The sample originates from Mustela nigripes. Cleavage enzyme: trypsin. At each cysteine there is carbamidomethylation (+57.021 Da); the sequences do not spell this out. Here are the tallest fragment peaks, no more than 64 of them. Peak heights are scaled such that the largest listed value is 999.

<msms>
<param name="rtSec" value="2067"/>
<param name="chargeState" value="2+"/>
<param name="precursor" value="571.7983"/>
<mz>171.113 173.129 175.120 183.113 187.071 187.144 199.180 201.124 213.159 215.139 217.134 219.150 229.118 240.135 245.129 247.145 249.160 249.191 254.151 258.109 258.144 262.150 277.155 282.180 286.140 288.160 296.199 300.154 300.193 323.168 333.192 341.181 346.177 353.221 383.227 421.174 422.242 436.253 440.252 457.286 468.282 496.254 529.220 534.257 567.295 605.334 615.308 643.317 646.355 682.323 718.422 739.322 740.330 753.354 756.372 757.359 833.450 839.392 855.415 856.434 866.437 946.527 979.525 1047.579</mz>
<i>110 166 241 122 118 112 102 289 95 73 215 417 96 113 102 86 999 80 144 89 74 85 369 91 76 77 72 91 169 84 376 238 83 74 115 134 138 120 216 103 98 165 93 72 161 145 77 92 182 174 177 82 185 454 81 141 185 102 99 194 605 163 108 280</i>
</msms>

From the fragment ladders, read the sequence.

A precursor at m/z 571.7983 with charge 2+ means a neutral mass of 1141.582 Da.

Reading the y ions from the C-terminus, with water plus a proton (19.018) as the start:
y2 333.192: +314.174 = a gap that may be K + W (this step gives no order)
y3 496.254: +163.062 = Y
y4 567.295: +71.041 = A
y5 682.323: +115.028 = D
y6 753.354: +71.031 = A
y7 866.437: +113.083 = L/I
y8 979.525: +113.088 = L/I
Beyond the last y ion, up to the whole peptide (MH+): 163.06 = Y

These steps get as far as YLLADAY[314.174], leaving the gaps open. L is written for L/I.

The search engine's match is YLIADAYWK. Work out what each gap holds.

- WK: calculated 314.174, observed 314.174
Peptide mass: 1141.581 Da (calculated).

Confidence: high
Explained peaks:
* 333.192 = y2
* 496.254 = y3
* 567.295 = y4
* 682.323 = y5
* 753.354 = y6
* 866.437 = y7
* 979.525 = y8
* 277.155 = b2
* 249.160 = a2
* 258.109 = int ADA
* 300.154 = int IAD
* 421.174 = int ADAY
Likely co-fragmented peptide: FVSSPFTLDLSNTKR (3+, m/z 571.30): y1 175.120, b2 247.145, y5 605.334, y6 718.422, y7 833.450, y8 946.527, y9 1047.579